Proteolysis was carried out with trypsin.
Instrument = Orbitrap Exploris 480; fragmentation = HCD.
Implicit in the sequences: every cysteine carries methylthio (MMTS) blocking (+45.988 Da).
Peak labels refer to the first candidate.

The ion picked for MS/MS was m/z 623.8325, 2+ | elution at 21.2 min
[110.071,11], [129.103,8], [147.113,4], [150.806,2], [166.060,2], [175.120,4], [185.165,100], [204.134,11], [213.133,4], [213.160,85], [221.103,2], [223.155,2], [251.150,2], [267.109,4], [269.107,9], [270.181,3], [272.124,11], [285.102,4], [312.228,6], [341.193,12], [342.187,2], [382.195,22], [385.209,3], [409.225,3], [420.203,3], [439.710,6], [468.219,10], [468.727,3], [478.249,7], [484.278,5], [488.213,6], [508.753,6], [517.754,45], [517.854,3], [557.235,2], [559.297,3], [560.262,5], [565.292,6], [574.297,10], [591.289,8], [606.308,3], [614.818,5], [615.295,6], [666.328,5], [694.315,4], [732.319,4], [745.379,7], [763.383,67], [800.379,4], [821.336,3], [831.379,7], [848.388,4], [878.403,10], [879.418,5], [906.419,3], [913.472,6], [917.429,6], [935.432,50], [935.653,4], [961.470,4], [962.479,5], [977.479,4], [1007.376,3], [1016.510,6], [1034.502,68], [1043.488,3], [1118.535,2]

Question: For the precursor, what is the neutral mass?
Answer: (m/z − 1.00728) × 2 = 1245.650 Da.

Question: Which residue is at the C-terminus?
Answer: Lysine, i.e. K.

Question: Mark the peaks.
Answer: 147.11: y1 | 204.13: y2 | 341.19: y3 | 478.25: y4 | 666.33: y6 | 763.38: y7 | 382.20: y7++ | 878.40: y8 | 439.71: y8++ | 935.43: y9 | 468.22: y9++ | 1034.50: y10 | 517.75: y10++ | 574.30: y11++ | 213.16: b2 | 312.23: b3 | 484.28: b5 | 129.10: y1-H2O | 745.38: y7-H2O | 917.43: y9-H2O | 508.75: y10-H2O++ | 185.17: a2 | 614.82: prec-H2O++ | 270.18: internal-IVG | 272.12: internal-VGD | 385.21: internal-IVGD | 110.07: imm. H

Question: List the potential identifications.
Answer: VIVGDPTSHHGK
Probability: 99%

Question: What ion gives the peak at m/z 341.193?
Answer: The peak at m/z 341.193 is the ion y3, which here means the last 3 residues (HGK), charge 1+.

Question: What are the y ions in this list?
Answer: y1, y2, y3, y4, y6, y7, y8, y9, y10 and y11.

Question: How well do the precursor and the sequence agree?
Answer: Error in ppm: +3.1 (calculated m/z 623.8306).